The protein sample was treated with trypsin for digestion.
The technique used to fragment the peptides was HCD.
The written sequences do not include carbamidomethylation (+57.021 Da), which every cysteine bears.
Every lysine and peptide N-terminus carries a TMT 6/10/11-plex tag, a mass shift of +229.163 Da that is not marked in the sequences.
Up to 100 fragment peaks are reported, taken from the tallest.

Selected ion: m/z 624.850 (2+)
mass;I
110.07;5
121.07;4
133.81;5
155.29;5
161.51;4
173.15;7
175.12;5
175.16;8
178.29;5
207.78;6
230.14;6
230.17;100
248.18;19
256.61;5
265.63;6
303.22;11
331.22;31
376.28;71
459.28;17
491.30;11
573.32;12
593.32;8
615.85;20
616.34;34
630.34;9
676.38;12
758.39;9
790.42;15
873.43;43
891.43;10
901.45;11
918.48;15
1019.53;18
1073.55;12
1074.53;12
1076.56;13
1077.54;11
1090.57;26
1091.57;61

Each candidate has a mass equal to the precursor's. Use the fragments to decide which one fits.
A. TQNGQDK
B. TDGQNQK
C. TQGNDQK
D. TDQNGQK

Option A: TQNGQDK.

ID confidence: almost certain
Ions assigned: 230.17 [intact tag], 303.22 [a1], 331.22 [b1], 376.28 [y1], 459.28 [b2], 491.30 [y2], 573.32 [b3], 615.85 [prec-H2O(2+)], 616.34 [prec-NH3(2+)], 630.34 [b4], 676.38 [y4], 758.39 [b5], 790.42 [y5], 873.43 [b6], 901.45 [y6-NH3], 918.48 [y6]